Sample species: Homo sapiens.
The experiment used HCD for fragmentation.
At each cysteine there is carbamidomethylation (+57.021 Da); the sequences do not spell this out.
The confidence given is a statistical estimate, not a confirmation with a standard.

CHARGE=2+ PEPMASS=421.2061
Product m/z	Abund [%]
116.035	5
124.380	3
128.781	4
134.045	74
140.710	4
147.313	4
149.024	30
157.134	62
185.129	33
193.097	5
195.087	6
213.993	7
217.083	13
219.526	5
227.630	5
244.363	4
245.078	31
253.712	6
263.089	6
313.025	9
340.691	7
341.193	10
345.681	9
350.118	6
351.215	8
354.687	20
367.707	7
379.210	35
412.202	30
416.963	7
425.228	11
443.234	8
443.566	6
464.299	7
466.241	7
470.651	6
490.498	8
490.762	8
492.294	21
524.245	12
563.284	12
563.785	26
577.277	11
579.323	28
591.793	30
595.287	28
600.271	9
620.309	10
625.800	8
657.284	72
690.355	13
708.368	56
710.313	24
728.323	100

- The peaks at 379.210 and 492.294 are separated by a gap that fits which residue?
  The gap is 113.084, which matches leucine or isoleucine (L/I), residue mass 113.084.

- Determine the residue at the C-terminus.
  It is aspartate (D).

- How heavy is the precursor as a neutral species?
  First m/z − 1.00728, then × 2: 840.398 Da.

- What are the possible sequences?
  LAGHLSED
How sure: 0.99
Not ruled out: none

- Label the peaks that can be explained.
  116.04 -> y1-H2O; 134.05 -> y1; 157.13 -> a2; 185.13 -> b2; 195.09 -> int GH; 217.08 -> int SE; 245.08 -> y2-H2O; 263.09 -> y2; 345.68 -> b7-H2O^2+; 350.12 -> y3; 351.22 -> a4; 354.69 -> b7^2+; 379.21 -> b4; 412.20 -> parent-H2O^2+; 464.30 -> a5; 492.29 -> b5; 579.32 -> b6; 600.27 -> y5; 657.28 -> y6; 690.36 -> b7-H2O; 708.37 -> b7; 710.31 -> y7-H2O; 728.32 -> y7